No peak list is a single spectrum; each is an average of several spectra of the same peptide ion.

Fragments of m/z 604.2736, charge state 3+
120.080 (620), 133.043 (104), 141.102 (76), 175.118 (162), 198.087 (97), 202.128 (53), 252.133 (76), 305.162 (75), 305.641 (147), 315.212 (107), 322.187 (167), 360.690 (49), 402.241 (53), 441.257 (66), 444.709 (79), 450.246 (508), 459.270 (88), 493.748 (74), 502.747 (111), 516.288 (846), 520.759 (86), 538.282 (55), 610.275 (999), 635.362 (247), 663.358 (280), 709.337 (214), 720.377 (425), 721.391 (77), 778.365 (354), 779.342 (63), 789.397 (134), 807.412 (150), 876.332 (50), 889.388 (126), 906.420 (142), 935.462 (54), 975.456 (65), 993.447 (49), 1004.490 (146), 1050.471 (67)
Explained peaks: 120.080 -> imm. F; 133.043 -> imm. C(cam); 175.118 -> y1; 202.128 -> b1; 305.162 -> y2-NH3; 305.641 -> y5 2+; 315.212 -> b2; 322.187 -> y2; 402.241 -> b3; 441.257 -> b4-H2O; 450.246 -> y4; 459.270 -> b4; 516.288 -> b5; 610.275 -> y5; 635.362 -> a6; 663.358 -> b6; 709.337 -> y6; 720.377 -> b7; 721.391 -> b7 13C; 778.365 -> y7-H3PO4; 789.397 -> b8-H2O; 807.412 -> b8; 876.332 -> y7; 906.420 -> y8-H3PO4; 935.462 -> b9; 993.447 -> y9-H3PO4; 1004.490 -> b10-H3PO4; 1050.471 -> y10-H3PO4
Assignment: [iTRAQ4plex]-GLSGGFGSQS[Phospho]VC[Carbamidomethyl]GAFR 99%
Formula: C71[13C]3H116N22[15N]O26PS
Monoisotopic mass: 1809.7991 Da
Intensity explained: 87%

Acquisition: Species of origin: Mus musculus. MS/MS fragmentation: HCD.